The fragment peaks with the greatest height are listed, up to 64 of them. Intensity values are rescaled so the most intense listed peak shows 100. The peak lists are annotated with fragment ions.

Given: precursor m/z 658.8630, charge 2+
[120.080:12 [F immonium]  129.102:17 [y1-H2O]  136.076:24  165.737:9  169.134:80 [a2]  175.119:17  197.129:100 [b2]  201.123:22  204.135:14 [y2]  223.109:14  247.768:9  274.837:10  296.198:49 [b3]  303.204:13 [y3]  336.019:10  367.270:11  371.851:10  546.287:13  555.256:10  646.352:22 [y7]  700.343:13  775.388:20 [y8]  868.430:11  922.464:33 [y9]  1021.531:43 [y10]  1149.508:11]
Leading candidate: VPVVFEGSQAVGK
Est. probability: 0.99
Not ruled out: none
Cleavages seen: 7 of 12
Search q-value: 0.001
Precursor neutral mass: 1315.711 Da

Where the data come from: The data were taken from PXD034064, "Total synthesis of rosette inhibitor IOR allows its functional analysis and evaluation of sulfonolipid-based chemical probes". Proteolytic enzyme: trypsin.